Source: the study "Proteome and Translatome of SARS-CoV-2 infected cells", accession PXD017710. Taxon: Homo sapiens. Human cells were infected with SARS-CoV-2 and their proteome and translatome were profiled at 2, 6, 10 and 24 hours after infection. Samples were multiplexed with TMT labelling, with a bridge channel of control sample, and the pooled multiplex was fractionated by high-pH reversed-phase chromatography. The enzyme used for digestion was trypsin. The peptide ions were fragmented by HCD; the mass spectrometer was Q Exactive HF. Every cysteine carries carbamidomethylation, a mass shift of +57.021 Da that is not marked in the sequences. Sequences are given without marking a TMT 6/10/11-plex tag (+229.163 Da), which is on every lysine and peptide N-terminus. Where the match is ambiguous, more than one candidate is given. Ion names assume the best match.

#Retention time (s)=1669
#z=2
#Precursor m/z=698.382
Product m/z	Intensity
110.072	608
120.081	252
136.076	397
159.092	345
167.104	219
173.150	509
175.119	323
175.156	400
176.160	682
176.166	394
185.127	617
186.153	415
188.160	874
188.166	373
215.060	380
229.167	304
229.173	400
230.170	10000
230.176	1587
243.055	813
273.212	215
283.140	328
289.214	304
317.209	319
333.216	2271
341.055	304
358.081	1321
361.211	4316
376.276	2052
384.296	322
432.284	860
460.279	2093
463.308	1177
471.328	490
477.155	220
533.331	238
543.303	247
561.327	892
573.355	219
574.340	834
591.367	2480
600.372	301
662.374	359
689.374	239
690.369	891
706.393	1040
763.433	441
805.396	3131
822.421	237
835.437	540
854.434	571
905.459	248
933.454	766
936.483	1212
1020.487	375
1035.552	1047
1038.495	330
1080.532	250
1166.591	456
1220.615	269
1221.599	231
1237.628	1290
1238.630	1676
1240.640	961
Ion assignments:
376.276	y1 +K
463.308	y2 +S
591.367	y3 +Q
706.393	y4 +D
835.437	y5 +E
936.483	y6 +T
1035.552	y7 +V
361.211	b1 +M
460.279	b2 +V
561.327	b3 +T
690.369	b4 +E
805.396	b5 +D
933.454	b6 +Q
1020.487	b7 +S
573.355	y3-18
574.340	y3-17
333.216	a1
432.284	a2
533.331	a3
662.374	a4
905.459	a6
689.374	precursor-18^2+
230.170	tag ion
Suggested sequence: MVTEDQSK - very high, 99%
Matched intensity: 64% | Bond coverage: 7 of 7 | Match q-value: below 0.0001 | Protein: Large ribosomal subunit protein mL39 (MRPL39, Q9NYK5) | Neutral mass: 1394.749 Da | Residues whose order the peaks leave open: none